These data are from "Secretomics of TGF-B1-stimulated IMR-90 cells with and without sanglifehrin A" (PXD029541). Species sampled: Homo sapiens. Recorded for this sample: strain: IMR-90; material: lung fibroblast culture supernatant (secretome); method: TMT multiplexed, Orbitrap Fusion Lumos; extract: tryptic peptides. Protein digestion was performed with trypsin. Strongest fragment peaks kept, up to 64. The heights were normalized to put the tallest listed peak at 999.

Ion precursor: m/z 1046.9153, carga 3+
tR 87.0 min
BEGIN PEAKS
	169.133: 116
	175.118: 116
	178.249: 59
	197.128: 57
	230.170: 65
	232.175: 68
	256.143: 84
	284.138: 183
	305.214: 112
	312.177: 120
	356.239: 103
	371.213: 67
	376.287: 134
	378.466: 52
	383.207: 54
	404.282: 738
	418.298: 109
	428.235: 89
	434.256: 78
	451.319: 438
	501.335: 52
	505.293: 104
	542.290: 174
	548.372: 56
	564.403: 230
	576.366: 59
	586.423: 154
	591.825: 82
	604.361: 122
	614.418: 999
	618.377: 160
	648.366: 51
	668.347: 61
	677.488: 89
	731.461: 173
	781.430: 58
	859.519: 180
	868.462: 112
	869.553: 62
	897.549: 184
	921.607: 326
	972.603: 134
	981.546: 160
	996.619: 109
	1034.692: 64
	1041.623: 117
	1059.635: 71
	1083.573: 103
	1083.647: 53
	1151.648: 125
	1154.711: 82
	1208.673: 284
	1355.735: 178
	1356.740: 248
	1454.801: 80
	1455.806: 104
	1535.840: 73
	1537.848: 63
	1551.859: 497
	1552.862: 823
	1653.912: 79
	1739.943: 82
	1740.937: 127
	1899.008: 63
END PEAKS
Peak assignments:
  175.118 y1 +R
  312.177 y2 +H
  668.347 y5 +INE
  781.430 y6 +L
  868.462 y7 +S
  981.546 y8 +L
  1151.648 y10 +GI
  1208.673 y11 +G
  1355.735 y12 +F
  1454.801 y13 +V
  1551.859 y14 +P
  1739.943 y16 +ST
  404.282 b1 +(+304.21)-V
  501.335 b2 +P
  614.418 b3 +I
  897.549 b5 +PW
  996.619 b6 +V
  1083.647 b7 +S
  376.287 a1
  586.423 a3
  869.553 a5
  169.133 internal PV-28
  197.128 internal PV
  256.143 internal PW-28
  284.138 internal PW
  383.207 internal PWV
  305.214 cleaved tag
  1356.740 y12 13C
  1455.806 y13 13C
  1552.862 y14 13C
  1740.937 y16 13C
Top candidate: (+304.21)-VPIPWVSGTSASTPVFGGILSLINEHR
Conf.: near certain, 99%
PTMs: a TMTpro tag on the N-terminus
Monoisotopic mass: 3137.7198 Da
Intensity explained: 62%
Cleavages seen: 18 of 26
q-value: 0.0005
Source protein: Tripeptidyl-peptidase 1 (TPP1, O14773)
Protein positions: 466-492
Species: Homo sapiens
Measured neutral mass: 3137.724 Da
Order not shown by the fragments: P4-W5, G8-A11, S12-T13, G18-I19, I23-E25